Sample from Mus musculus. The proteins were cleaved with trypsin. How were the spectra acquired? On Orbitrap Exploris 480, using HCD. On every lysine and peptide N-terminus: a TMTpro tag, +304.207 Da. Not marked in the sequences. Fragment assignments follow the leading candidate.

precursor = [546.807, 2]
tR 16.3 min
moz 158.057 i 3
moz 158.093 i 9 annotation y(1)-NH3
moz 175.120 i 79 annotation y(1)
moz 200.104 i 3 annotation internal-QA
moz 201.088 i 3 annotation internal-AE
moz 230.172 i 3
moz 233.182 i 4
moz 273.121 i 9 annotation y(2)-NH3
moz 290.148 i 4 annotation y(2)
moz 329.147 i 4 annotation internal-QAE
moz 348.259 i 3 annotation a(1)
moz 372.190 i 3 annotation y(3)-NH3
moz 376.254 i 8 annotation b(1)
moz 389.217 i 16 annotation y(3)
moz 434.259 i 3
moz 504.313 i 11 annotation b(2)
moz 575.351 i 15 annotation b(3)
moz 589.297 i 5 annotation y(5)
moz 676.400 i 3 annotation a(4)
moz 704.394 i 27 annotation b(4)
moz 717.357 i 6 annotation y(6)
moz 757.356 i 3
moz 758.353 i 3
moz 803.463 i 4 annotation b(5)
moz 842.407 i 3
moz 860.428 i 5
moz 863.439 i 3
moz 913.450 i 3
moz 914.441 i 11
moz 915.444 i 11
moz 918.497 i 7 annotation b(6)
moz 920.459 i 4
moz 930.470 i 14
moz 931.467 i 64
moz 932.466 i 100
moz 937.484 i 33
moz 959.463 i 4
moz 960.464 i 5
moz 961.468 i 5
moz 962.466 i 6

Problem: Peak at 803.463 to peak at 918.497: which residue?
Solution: The interval measures 115.034 and matches aspartate (D), residue mass 115.027.

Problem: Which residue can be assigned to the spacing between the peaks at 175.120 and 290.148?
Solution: The difference is 115.028, which corresponds to aspartate (D), residue mass 115.027.

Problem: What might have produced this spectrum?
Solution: AQAEVDR
P(correct): 99%

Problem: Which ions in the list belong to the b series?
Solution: b1, b2, b3, b4, b5 and b6.

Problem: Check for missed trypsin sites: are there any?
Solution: No missed sites.

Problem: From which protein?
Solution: ERC protein 2 (Erc2, Q6PH08), residues 722 to 728.